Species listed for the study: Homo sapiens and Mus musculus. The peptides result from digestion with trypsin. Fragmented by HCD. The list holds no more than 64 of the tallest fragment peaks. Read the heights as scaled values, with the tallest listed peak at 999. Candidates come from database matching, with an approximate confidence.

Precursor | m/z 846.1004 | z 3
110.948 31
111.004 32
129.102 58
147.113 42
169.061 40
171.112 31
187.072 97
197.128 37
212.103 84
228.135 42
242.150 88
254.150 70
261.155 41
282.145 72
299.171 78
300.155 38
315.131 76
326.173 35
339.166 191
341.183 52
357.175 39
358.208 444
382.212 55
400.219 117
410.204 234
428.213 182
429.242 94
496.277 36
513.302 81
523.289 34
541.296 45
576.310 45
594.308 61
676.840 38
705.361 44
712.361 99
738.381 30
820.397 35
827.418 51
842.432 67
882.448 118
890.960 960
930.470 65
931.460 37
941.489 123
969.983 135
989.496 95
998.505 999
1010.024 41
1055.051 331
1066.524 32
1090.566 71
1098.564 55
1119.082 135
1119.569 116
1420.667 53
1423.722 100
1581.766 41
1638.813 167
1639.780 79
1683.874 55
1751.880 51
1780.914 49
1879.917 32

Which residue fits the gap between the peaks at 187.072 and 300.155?
Observed 113.083, residue mass 113.084, matched to leucine or isoleucine (L/I).

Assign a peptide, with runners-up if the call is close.
#1 EGIGAIGGTPPAFNRPAPGAEFAPNK - 99%

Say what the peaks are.
147.113 -> y1; 261.155 -> y2; 358.208 -> y3; 429.242 -> y4; 576.310 -> y5; 705.361 -> y6; 930.470 -> y9; 1098.564 -> y11; 1683.874 -> y16; 842.432 -> y16 2+; 1780.914 -> y17; 890.960 -> y17 2+; 941.489 -> y18 2+; 969.983 -> y19 2+; 998.505 -> y20 2+; 1055.051 -> y21 2+; 1090.566 -> y22 2+; 1119.082 -> y23 2+; 187.072 -> b2; 300.155 -> b3; 357.175 -> b4; 428.213 -> b5; 541.296 -> b6; 129.102 -> y1-H2O; 341.183 -> y3-NH3; 882.448 -> y17-NH3 2+; 989.496 -> y20-H2O 2+; 169.061 -> b2-H2O; 282.145 -> b3-H2O; 339.166 -> b4-H2O; 410.204 -> b5-H2O; 523.289 -> b6-H2O; 738.381 -> b9-H2O; 400.219 -> a5; 513.302 -> a6; 171.112 -> internal-GI; 212.103 -> internal-PN; 228.135 -> internal-GIG; 242.150 -> internal-IGA; 299.171 -> internal-GIGA

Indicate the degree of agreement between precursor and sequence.
theoretical_mz=846.1030; error=-3.0 ppm.

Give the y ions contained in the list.
y1, y2, y3, y4, y5, y6, y9, y11, y16, y17, y18, y19, y20, y21, y22 and y23.

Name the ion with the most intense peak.
The peak at m/z 998.505 is the ion y20 2+, which here means the last 20 residues (GGTPPAFNRPAPGAEFAPNK), charge 2+.